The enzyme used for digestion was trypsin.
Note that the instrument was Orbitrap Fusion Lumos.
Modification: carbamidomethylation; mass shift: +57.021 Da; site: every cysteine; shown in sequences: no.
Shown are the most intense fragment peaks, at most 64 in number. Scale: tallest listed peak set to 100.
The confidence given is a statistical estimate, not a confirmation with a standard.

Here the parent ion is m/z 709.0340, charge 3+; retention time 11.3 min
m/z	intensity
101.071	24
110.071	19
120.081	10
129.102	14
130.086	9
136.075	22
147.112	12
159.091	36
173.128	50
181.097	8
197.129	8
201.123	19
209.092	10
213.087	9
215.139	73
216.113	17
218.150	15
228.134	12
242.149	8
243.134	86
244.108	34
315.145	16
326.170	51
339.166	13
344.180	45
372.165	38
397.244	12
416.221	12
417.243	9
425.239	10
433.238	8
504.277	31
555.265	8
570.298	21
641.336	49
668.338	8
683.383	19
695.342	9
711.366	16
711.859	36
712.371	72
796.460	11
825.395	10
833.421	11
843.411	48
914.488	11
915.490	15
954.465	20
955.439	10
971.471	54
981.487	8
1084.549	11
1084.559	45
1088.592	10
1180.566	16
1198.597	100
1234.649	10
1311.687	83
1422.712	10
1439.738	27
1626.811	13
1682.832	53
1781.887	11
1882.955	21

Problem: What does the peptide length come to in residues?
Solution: 19 residues long.

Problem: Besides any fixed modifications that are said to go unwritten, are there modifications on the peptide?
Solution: No, none.

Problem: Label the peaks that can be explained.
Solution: y1 +K = 147.112, y2 +A = 218.150, y4 +AQ = 417.243, y5 +S = 504.277, y6 +H = 641.336, y7 +A = 712.371, y8 +M = 843.411, y9 +Q = 971.471, y10 +L = 1084.559, y11 +N = 1198.597, y12 +L = 1311.687, y13 +Q = 1439.738, y15 +GW = 1682.832, y17 +TV = 1882.955, b2 +LE = 243.134, b3 +T = 344.180, b17++ = 954.465, y1-H2O = 129.102, y1-NH3 = 130.086, y2-NH3 = 201.123, y7-NH3 = 695.342, y8-H2O = 825.395, y13-NH3 = 1422.712, y13-H2O++ = 711.366, y13-NH3++ = 711.859, b3-H2O = 326.170, b4-H2O = 425.239, b6-H2O = 668.338, b18-NH3++ = 981.487, a2 = 215.139, internal GW-CO = 216.113, internal LN = 228.134, internal QL = 242.149, internal GW = 244.108, internal WQ = 315.145, internal GWQ = 372.165, imm(Q) = 101.071, imm(H) = 110.071, imm(W) = 159.091

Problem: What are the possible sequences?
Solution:
1. LETVGWQLNLQMAHSAQAK: 0.99

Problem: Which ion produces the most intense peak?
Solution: The signal at m/z 1198.597 is annotated y11: the last 11 residues (NLQMAHSAQAK), charge 1+.

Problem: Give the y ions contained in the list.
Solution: y1, y2, y4, y5, y6, y7, y8, y9, y10, y11, y12, y13, y15 and y17.

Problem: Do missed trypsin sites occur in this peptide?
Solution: Missed cleavages: none.

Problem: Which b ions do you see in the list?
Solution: b2, b3 and b17.